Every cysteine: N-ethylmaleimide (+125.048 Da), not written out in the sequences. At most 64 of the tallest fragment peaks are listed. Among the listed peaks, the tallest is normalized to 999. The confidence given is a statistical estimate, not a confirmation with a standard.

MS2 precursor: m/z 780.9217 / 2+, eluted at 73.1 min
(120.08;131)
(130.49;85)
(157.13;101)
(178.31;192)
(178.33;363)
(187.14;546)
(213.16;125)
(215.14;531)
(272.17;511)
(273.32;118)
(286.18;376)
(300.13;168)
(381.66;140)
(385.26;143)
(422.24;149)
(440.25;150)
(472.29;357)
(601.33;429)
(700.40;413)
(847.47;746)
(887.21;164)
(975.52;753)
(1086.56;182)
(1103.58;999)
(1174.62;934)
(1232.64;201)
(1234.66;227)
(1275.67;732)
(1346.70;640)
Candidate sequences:
* TLATAQQFVESLPR, probability 99%
Theoretical neutral mass: 1559.8308 Da | Bonds covered: 10 of 13 | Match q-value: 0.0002 | Neutral mass: 1559.829 Da
Matched peaks:
120.08  Imm-F
187.14  a2
215.14  b2
272.17  y2
286.18  b3
440.25  b5-H2O
472.29  y4
601.33  y5
700.40  y6
847.47  y7
975.52  y8
1086.56  y9-NH3
1103.58  y9
1174.62  y10
1275.67  y11
1346.70  y12

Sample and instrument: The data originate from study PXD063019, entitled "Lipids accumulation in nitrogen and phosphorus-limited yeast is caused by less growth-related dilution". Species listed for the study: Yarrowia lipolytica and Rhodotorula toruloides. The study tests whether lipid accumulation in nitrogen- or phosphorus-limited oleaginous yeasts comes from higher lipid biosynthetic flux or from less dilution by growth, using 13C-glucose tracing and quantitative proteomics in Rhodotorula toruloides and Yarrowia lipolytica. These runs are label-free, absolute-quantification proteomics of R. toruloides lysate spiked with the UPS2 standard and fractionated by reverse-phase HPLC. Experimental condition: strain: IFO0880; material: cells; method: label-free data-dependent acquisition, Orbitrap Fusion Lumos. Digested with trypsin. The technique used to fragment the peptides was HCD.